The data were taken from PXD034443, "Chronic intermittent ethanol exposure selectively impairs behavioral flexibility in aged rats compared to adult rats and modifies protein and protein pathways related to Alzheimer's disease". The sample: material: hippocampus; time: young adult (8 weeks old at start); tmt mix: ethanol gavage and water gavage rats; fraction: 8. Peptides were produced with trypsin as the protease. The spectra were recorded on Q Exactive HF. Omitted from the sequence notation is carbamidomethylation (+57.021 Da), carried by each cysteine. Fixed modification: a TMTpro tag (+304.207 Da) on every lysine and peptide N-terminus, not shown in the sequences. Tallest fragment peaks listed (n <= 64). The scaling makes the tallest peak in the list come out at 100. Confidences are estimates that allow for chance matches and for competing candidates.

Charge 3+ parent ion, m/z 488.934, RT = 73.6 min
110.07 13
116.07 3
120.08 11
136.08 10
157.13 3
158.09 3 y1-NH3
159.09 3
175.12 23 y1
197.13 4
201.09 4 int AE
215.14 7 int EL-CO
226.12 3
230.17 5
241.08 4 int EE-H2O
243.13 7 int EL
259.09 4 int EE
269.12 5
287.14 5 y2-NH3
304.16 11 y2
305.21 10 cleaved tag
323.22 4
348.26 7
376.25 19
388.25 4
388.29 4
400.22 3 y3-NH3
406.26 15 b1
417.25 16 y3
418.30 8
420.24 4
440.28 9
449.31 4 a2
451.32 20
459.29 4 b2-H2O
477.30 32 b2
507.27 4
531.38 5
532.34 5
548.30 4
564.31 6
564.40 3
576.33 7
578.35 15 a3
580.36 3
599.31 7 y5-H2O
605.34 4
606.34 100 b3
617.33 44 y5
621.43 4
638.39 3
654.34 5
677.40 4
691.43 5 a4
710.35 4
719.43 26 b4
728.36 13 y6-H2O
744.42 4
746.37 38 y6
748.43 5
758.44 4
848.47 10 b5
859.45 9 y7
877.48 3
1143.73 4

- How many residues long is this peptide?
  The peptide is 10 residues long.

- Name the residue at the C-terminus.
  Arginine, R.

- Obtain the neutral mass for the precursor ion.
  Computed: 1463.780 Da. Method: (m/z − 1.00728) × 3.

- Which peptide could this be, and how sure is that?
  - TAELEEALER (confidence 99%)

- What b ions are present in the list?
  b1, b2, b3, b4 and b5.

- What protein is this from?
  Liprin-alpha-3 (Ppfia3, Q91Z79), residues 235 to 244 (not unique: other genes encoding it, 1).

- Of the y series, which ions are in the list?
  y1, y2, y3, y5, y6 and y7.